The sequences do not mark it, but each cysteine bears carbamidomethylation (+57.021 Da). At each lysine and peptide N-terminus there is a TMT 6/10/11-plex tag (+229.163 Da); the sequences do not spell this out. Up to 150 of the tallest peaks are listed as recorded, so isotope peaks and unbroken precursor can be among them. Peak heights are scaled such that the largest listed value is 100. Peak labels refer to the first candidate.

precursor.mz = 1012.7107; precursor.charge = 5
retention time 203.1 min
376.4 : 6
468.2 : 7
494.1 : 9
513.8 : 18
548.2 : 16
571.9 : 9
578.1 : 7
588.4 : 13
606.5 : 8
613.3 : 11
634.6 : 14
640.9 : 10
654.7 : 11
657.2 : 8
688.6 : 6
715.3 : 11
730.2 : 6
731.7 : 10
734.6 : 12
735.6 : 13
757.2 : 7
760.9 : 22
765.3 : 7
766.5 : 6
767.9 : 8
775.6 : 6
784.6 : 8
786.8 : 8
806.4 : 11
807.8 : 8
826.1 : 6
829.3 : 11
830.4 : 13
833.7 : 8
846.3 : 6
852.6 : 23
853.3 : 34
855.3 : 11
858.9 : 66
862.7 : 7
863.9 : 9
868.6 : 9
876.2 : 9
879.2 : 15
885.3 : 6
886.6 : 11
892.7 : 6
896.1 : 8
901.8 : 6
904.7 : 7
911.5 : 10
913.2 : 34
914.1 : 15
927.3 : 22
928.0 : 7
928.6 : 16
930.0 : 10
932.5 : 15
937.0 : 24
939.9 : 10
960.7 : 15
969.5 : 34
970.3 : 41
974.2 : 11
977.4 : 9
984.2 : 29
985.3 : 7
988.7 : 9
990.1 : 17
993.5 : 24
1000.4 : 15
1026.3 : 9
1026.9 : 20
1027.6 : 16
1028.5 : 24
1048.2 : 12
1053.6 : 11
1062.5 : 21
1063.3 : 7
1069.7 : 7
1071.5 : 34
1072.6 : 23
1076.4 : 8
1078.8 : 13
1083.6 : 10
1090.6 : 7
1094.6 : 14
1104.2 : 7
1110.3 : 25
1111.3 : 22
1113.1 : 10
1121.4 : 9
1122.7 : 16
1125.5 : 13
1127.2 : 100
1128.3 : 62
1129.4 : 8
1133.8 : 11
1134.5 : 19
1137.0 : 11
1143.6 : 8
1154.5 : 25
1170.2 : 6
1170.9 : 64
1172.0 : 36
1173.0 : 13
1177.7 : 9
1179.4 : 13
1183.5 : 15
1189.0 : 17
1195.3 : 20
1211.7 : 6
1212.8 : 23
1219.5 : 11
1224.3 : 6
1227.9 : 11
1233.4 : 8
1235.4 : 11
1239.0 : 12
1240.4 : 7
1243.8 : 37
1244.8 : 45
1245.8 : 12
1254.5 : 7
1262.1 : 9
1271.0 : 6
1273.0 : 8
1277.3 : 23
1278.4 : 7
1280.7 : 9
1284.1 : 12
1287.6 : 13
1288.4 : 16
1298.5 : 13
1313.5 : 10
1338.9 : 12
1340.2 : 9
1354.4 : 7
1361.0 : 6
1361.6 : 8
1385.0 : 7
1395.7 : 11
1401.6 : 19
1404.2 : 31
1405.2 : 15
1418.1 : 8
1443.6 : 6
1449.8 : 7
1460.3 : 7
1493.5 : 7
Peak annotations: 376.4 = y1; 1125.5 = y8; 1212.8 = y9; 1127.2 = y19^2; 1170.9 = y20^2; 588.4 = b3; 734.6 = b9^2; 913.2 = b12^2; 969.5 = b13^2; 1071.5 = b15^2; 1243.8 = b18^2; 1404.2 = b21^2; 928.6 = y7-H3PO4; 1227.9 = y10-H3PO4; 1287.6 = y22^2 or b19^2; 993.5 = precursor-H3PO4^5
Top candidate: TQEPAEPQKDELLGFTDQSFSPEDAESLSVLSVVS[Phospho]PDTAK
Match confidence: 90%
Precursor error: +1.5 ppm | Intensity explained: 21% | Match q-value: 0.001 | Protein match: Microtubule-associated protein 1A (Map1a, Q9QYR6) | Organism: Mus musculus | Neutral mass: 5058.517 Da | Order not shown by the fragments: T1-E3, P4-K9, D10-L12, G14-F15, T16-Q18, S19-F20, P22-L31, V33-A39

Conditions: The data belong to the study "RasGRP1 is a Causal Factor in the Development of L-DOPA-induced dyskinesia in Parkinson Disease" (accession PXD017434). Organism of origin: Mus musculus. Experimental condition: material: striatum; treatment: L-DOPA; extract: phosphopeptide enrichment (Fe-NTA). For digestion, trypsin was used. The instrument in this experiment was Orbitrap Fusion; ions were fragmented by CID. Fragment masses are of low resolution, good to about 0.5 m/z.